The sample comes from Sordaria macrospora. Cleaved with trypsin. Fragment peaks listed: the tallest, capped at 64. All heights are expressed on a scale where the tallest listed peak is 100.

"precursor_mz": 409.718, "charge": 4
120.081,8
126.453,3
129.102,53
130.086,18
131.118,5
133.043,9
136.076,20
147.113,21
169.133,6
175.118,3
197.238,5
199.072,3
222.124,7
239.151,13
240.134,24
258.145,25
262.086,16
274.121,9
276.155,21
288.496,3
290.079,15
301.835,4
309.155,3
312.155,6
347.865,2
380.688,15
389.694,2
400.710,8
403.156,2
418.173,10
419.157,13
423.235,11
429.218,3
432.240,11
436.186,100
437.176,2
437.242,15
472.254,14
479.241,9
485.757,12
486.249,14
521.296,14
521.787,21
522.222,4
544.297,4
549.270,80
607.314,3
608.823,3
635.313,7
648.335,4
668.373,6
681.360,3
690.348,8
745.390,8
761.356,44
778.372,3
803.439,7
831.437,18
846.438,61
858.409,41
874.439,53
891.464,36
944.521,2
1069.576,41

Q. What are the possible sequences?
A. QKYSDRIPVIC(cam)EK
How sure: very high, 99%

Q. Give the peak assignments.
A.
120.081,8 b2-18^2
126.453,3 ?
129.102,53 y1-18
130.086,18 y1-17
131.118,5 ?
133.043,9 imm(C(cam))
136.076,20 imm(Y)
147.113,21 y1
169.133,6 ?
175.118,3 ?
197.238,5 ?
199.072,3 ?
222.124,7 ?
239.151,13 b2-18
240.134,24 b2-17
258.145,25 y2-18
262.086,16 int C(cam)E-28
274.121,9 int IC(cam)
276.155,21 y2
288.496,3 ?
290.079,15 int C(cam)E
301.835,4 ?
309.155,3 ?
312.155,6 ?
347.865,2 ?
380.688,15 b6-18^2
389.694,2 b6^2
400.710,8 ?
403.156,2 ?
418.173,10 y3-18
419.157,13 y3-17
423.235,11 ?
429.218,3 ?
432.240,11 ?
436.186,100 y3
437.176,2 ?
437.242,15 ?
472.254,14 int SDRI
479.241,9 ?
485.757,12 b8-18^2
486.249,14 b8-17^2
521.296,14 ?
521.787,21 ?
522.222,4 ?
544.297,4 b9^2
549.270,80 y4
607.314,3 ?
608.823,3 y10^2
635.313,7 ?
648.335,4 y5
668.373,6 ?
681.360,3 ?
690.348,8 y11^2
745.390,8 y6
761.356,44 b6-17
778.372,3 b6
803.439,7 ?
831.437,18 ?
846.438,61 ?
858.409,41 ?
874.439,53 b7-17
891.464,36 b7
944.521,2 ?
1069.576,41 b9-18

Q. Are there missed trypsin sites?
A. 2 missed: after K2 and R6.

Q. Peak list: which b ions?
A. b6, b7 and b9.

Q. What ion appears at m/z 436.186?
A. m/z 436.186 is labelled y3, which refers to the last 3 residues (CEK), charge 1+.

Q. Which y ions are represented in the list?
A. y1, y2, y3, y4, y5, y6, y10 and y11.